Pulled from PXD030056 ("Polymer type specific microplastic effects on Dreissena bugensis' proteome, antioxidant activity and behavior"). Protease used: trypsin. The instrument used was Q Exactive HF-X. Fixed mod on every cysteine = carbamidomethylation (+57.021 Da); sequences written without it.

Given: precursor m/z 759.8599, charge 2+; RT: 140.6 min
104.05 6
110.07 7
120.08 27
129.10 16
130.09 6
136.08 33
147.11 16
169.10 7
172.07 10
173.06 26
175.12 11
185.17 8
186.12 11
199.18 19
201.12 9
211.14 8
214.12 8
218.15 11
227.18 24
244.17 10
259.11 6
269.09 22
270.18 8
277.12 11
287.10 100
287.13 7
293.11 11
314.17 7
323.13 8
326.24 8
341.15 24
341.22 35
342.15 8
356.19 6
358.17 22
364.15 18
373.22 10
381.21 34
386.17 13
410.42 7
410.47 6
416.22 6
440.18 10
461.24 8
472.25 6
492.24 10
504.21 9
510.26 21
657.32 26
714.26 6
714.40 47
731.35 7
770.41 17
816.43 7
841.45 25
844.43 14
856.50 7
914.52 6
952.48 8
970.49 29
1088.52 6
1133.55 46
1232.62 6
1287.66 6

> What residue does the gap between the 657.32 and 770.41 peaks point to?
Taking the difference yields 113.09, in agreement with leucine or isoleucine (L/I), residue mass 113.08.

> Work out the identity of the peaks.
120.08 [immonium F], 129.10 [y1-H2O], 130.09 [y1-NH3], 136.08 [immonium Y], 147.11 [y1], 172.07 [int(GN)], 173.06 [b2], 186.12 [int(NV-CO)], 201.12 [y2-NH3], 214.12 [int(NV)], 218.15 [y2], 259.11 [a3], 269.09 [b3-H2O], 277.12 [int(FE)], 287.10 [b3], 293.11 [int(YE)], 314.17 [int(EAL)], 358.17 [a4], 364.15 [int(YEA)], 381.21 [y3], 386.17 [b4], 440.18 [int(FEY)], 461.24 [int(EALF)], 492.24 [y4-H2O], 510.26 [y4], 657.32 [y5], 770.41 [y6], 841.45 [y7], 952.48 [y8-H2O], 970.49 [y8], 1133.55 [y9], 1232.62 [y10]

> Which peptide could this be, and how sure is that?
DGNVYEALFEYAK
Estimated probability: 99%

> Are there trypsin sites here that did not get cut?
None were missed.

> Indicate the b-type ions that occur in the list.
b2, b3 and b4.

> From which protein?
Acyl-CoA oxidase C-terminal domain-containing protein (DPMN_100297, A0A9D4R910, Dreissena polymorpha), residues 56 to 68.